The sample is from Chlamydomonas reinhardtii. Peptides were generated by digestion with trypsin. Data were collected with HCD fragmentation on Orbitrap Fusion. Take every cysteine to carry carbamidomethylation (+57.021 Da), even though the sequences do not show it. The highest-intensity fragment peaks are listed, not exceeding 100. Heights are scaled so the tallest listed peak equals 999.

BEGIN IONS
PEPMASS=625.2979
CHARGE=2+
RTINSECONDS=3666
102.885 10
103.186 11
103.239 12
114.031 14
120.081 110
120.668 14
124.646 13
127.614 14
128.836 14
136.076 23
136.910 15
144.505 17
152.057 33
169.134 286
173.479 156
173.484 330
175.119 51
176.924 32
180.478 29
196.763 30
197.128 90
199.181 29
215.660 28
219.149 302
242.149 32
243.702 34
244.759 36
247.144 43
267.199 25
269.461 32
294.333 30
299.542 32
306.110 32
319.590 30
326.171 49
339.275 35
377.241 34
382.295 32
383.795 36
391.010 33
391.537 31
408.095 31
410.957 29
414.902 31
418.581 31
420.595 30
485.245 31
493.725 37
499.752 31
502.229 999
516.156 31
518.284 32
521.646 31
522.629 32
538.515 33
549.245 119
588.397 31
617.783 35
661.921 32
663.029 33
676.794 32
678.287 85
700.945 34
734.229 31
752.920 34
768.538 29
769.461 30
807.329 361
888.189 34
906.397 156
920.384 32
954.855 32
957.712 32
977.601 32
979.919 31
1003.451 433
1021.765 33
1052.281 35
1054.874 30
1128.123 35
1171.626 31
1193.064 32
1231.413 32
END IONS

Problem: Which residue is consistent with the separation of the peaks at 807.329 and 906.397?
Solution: Difference 99.068, in line with valine (V) (residue mass 99.068).

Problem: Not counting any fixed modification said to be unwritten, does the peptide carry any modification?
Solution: No, none to report.

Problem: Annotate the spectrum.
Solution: 120.081 -> imm(F); 169.134 -> int. VP-CO; 175.119 -> y1; 197.128 -> int. VP; 219.149 -> a2; 247.144 -> b2; 326.171 -> int. PVE; 502.229 -> y8²⁺; 549.245 -> y4; 678.287 -> y5; 807.329 -> y6; 906.397 -> y7; 1003.451 -> y8

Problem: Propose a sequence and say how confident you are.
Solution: FVPVEEMQDR [very strong, 99%]

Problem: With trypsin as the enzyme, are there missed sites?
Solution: It has none.

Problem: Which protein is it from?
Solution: tRNA-binding domain-containing protein (CHLRE_01g046652v5, A0A2K3E7P6), residues 129 to 138.